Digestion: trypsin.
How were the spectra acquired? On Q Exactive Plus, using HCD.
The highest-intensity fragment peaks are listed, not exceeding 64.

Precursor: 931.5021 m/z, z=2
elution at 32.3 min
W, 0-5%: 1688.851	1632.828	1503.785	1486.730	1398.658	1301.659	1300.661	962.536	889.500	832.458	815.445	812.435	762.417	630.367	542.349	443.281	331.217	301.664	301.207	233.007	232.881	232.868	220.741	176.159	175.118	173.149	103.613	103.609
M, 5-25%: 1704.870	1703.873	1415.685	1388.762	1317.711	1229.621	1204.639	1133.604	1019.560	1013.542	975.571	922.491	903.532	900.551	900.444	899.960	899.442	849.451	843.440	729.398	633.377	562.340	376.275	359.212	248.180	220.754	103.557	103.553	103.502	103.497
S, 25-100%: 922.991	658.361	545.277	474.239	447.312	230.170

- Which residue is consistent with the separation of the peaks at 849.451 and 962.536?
  That is a gap of 113.085, so it matches leucine or isoleucine (L/I) (residue mass 113.084).

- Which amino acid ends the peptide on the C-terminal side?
  That is lysine (K).

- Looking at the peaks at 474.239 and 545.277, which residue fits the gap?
  That is a gap of 71.038, so it matches alanine (A) (residue mass 71.037).

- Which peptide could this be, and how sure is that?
  (+229.16)-EDAIANGLSEADAK(+229.16), 0.99

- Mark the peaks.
  230.170 -> tag ion, 331.217 -> a1, 359.212 -> b1, 376.275 -> y1, 447.312 -> y2, 474.239 -> b2, 545.277 -> b3, 562.340 -> y3, 630.367 -> a4, 633.377 -> y4, 658.361 -> b4, 729.398 -> b5, 762.417 -> y5, 815.445 -> a6, 843.440 -> b6, 849.451 -> y6, 922.491 -> parent-H2O++, 922.991 -> parent-NH3++, 962.536 -> y7, 1013.542 -> b8, 1019.560 -> y8, 1133.604 -> y9, 1204.639 -> y10, 1229.621 -> b10, 1300.661 -> b11, 1301.659 -> b11 iso1, 1317.711 -> y11, 1388.762 -> y12, 1398.658 -> b12-NH3, 1415.685 -> b12, 1486.730 -> b13, 1503.785 -> y13

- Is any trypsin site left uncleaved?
  The peptide contains none.

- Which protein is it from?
  HAMP domain-containing protein (E8L03_08445, A0ABX6NED7), residues 64 to 77 (shared; other genes: 1).

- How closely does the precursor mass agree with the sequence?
  Error in ppm: +3.3 (calculated m/z 931.4990).

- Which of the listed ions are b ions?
  b1, b2, b3, b4, b5, b6, b8, b10, b11, b12 and b13.